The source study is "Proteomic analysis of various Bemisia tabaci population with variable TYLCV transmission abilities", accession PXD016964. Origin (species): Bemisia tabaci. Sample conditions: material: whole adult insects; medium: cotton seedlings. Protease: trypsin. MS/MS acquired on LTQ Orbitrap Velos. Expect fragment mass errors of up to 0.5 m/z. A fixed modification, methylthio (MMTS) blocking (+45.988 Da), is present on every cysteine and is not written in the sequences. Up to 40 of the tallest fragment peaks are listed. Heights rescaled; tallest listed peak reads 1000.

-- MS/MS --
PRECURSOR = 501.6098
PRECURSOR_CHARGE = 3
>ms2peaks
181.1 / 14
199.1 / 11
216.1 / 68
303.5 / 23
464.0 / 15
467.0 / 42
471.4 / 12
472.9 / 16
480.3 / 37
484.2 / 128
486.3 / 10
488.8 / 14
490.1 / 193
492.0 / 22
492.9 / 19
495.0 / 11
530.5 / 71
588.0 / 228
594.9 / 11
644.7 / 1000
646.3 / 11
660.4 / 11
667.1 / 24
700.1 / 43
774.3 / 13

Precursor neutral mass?
Subtract 1.00728 from the m/z and multiply the result by 3: 1501.808 Da.

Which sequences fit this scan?
SQIDASIKDIEKR
Confidence: secure, 99%

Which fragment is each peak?
303.5 (y2); 530.5 (y9²⁺); 588.0 (y10²⁺); 644.7 (y11²⁺); 216.1 (b2)

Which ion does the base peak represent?
The signal at m/z 644.7 corresponds to y11²⁺, namely the last 11 residues (IDASIKDIEKR), charge 2+.

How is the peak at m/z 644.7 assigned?
The annotation at m/z 644.7 is y11²⁺, which stands for the last 11 residues (IDASIKDIEKR), charge 2+.

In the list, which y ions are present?
y2, y9, y10 and y11.

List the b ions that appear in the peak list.
b2.